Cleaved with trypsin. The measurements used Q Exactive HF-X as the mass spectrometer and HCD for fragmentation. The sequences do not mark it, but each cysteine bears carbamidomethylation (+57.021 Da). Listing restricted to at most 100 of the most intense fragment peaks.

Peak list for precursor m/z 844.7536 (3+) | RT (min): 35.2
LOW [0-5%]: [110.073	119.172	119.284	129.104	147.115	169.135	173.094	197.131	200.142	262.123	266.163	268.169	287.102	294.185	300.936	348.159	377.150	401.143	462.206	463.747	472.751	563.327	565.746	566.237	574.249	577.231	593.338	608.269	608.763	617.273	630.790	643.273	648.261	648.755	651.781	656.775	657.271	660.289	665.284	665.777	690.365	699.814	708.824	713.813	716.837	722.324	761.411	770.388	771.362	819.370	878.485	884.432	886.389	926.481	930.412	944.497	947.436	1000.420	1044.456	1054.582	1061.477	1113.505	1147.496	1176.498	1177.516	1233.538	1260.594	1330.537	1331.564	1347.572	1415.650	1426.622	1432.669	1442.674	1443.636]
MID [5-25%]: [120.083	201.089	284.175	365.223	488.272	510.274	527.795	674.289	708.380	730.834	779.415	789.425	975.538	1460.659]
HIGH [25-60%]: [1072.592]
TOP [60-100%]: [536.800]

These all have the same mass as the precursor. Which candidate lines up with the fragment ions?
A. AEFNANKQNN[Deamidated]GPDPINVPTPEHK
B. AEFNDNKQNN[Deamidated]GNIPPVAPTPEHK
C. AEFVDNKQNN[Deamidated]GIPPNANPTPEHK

B, namely AEFNDNKQNN[Deamidated]GNIPPVAPTPEHK.

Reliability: 95%
Peak identities: 147.115 y(1), 284.175 y(2), 510.274 y(4), 708.380 y(6), 779.415 y(7), 878.485 y(8), 975.538 y(9), 488.272 y(9)²⁺, 1072.592 y(10), 536.800 y(10)²⁺, 593.338 y(11)²⁺, 201.089 b(2), 348.159 b(3), 462.206 b(4), 577.231 b(5), 819.370 b(7), 947.436 b(8), 1061.477 b(9), 1176.498 b(10), 1233.538 b(11), 617.273 b(11)²⁺, 1347.572 b(12), 674.289 b(12)²⁺, 1460.659 b(13), 730.834 b(13)²⁺, 129.104 y(1)-H2O, 266.163 y(2)-H2O, 690.365 y(6)-H2O, 761.411 y(7)-H2O, 1054.582 y(10)-H2O, 527.795 y(10)-H2O²⁺, 930.412 b(8)-NH3, 1044.456 b(9)-NH3, 608.269 b(11)-H2O²⁺, 1330.537 b(12)-NH3, 665.284 b(12)-H2O²⁺, 665.777 b(12)-NH3²⁺, 1443.636 b(13)-NH3, 722.324 b(13)-NH3²⁺, 173.094 a(2), 1432.669 a(13), 169.135 internal PV-CO, 197.131 internal PV, 262.123 internal FN, 268.169 internal PVA, 287.102 internal NN[Deamidated]G, 294.185 internal PPV, 365.223 internal PPVA, 377.150 internal FND, 401.143 internal NN[Deamidated]GN, 563.327 internal PPVAPT, 110.073 immonium H, 120.083 immonium F